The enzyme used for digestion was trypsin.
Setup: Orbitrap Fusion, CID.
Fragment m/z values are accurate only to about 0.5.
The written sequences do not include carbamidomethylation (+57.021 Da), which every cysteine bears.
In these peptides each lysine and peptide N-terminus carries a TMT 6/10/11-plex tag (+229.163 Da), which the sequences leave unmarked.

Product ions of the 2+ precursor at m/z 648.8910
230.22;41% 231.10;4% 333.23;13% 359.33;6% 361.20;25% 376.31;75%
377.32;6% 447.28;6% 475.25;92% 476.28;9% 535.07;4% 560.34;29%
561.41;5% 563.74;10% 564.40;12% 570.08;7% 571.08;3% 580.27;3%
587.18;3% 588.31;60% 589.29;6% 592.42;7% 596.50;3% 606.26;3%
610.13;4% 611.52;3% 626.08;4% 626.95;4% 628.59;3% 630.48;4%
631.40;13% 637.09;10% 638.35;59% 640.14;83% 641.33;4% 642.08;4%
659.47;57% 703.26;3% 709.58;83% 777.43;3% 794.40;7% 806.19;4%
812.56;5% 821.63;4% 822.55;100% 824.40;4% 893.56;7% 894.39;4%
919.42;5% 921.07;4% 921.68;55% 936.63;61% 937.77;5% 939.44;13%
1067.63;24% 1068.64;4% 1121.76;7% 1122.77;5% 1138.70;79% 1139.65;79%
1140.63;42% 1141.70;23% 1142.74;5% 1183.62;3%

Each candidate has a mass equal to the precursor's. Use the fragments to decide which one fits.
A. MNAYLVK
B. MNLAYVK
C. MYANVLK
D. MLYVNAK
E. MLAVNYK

MNLAYVK, candidate B. Number of matched b and y ions: 8 for A, 10 for B, 6 for C, 7 for D and 4 for E.

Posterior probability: 0.99
Annotated peaks:
376.31  y1
638.35  y3
709.58  y4
822.55  y5
936.63  y6
361.20  b1
588.31  b3
659.47  b4
921.68  b6
359.33  y1-NH3
333.23  a1
447.28  a2
560.34  a3
631.40  a4
893.56  a6
475.25  b2 or y2
640.14  prec-H2O 2+
377.32  y1 iso1
589.29  b3 iso1
937.77  y6 iso1